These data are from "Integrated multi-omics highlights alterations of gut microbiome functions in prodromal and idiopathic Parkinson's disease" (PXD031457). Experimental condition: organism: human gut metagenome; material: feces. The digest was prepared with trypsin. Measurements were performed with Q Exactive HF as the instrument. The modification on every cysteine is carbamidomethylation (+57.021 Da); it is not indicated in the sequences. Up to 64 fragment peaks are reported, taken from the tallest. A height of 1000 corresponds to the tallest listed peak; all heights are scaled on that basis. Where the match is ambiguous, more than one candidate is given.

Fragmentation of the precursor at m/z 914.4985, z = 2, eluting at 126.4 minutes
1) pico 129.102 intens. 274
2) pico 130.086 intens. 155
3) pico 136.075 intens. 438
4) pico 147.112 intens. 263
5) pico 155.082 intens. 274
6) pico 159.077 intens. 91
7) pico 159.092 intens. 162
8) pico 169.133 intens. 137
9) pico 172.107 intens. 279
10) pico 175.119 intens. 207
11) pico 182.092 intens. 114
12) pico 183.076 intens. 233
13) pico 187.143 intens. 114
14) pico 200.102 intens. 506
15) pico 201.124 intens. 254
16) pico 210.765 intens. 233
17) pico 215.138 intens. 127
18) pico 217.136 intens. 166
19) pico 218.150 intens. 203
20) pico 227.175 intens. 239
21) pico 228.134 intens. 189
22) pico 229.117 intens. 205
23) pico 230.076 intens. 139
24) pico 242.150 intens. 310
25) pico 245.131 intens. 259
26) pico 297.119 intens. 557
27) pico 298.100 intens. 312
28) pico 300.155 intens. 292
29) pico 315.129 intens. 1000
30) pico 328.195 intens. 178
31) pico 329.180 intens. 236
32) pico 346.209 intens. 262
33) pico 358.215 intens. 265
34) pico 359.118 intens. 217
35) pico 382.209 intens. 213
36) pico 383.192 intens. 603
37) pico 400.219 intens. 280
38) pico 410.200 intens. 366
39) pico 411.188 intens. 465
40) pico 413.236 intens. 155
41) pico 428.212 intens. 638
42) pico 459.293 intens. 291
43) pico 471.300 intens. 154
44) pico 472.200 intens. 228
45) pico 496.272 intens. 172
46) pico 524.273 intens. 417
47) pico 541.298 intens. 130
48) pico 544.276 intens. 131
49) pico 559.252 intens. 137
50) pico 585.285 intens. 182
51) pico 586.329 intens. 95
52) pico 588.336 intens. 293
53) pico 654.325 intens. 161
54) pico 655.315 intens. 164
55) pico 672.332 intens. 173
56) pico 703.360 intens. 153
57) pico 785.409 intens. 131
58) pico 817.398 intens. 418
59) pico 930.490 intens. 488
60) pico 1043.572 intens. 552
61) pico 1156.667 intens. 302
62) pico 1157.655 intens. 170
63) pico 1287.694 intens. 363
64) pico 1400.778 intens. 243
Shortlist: {"QADIIMILINDELQAK": 0.99}
Elemental formula: C80H138N20O26S; Calculated mass: 1826.9812 Da; Precursor mass error: +0.7 ppm; Matched intensity: 80%; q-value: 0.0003; Precursor neutral mass: 1826.982 Da; Residues the ladder does not order: Q1-A2
Annotated peaks:
1) pico 129.102 intens. 274 y1-H2O+
2) pico 130.086 intens. 155 y1-NH3+
3) pico 136.075 intens. 438 unassigned
4) pico 147.112 intens. 263 y1+
5) pico 155.082 intens. 274 unassigned
6) pico 159.077 intens. 91 unassigned
7) pico 159.092 intens. 162 unassigned
8) pico 169.133 intens. 137 unassigned
9) pico 172.107 intens. 279 a2+
10) pico 175.119 intens. 207 unassigned
11) pico 182.092 intens. 114 b2-H2O+
12) pico 183.076 intens. 233 b2-NH3+
13) pico 187.143 intens. 114 unassigned
14) pico 200.102 intens. 506 b2+
15) pico 201.124 intens. 254 y2-NH3+
16) pico 210.765 intens. 233 unassigned
17) pico 215.138 intens. 127 unassigned
18) pico 217.136 intens. 166 int(IM-CO)
19) pico 218.150 intens. 203 y2+
20) pico 227.175 intens. 239 int(II)
21) pico 228.134 intens. 189 int(IN)
22) pico 229.117 intens. 205 int(DI)
23) pico 230.076 intens. 139 int(ND)
24) pico 242.150 intens. 310 int(LQ)
25) pico 245.131 intens. 259 int(IM)
26) pico 297.119 intens. 557 b3-H2O+
27) pico 298.100 intens. 312 b3-NH3+
28) pico 300.155 intens. 292 int(ADI)
29) pico 315.129 intens. 1000 b3+
30) pico 328.195 intens. 178 y3-H2O+
31) pico 329.180 intens. 236 y3-NH3+
32) pico 346.209 intens. 262 y3+
33) pico 358.215 intens. 265 int(IIM)
34) pico 359.118 intens. 217 int(NDE)
35) pico 382.209 intens. 213 unassigned
36) pico 383.192 intens. 603 unassigned
37) pico 400.219 intens. 280 a4+
38) pico 410.200 intens. 366 b4-H2O+
39) pico 411.188 intens. 465 b4-NH3+
40) pico 413.236 intens. 155 int(ADII)
41) pico 428.212 intens. 638 b4+
42) pico 459.293 intens. 291 y4+
43) pico 471.300 intens. 154 int(IIMI)
44) pico 472.200 intens. 228 int(INDE)
45) pico 496.272 intens. 172 unassigned
46) pico 524.273 intens. 417 b5-NH3+
47) pico 541.298 intens. 130 b5+
48) pico 544.276 intens. 131 unassigned
49) pico 559.252 intens. 137 unassigned
50) pico 585.285 intens. 182 unassigned
51) pico 586.329 intens. 95 unassigned
52) pico 588.336 intens. 293 y5+
53) pico 654.325 intens. 161 b6-H2O+
54) pico 655.315 intens. 164 b6-NH3+
55) pico 672.332 intens. 173 b6+
56) pico 703.360 intens. 153 y6+
57) pico 785.409 intens. 131 b7+
58) pico 817.398 intens. 418 y7+
59) pico 930.490 intens. 488 y8+
60) pico 1043.572 intens. 552 y9+
61) pico 1156.667 intens. 302 y10+
62) pico 1157.655 intens. 170 unassigned
63) pico 1287.694 intens. 363 y11+
64) pico 1400.778 intens. 243 y12+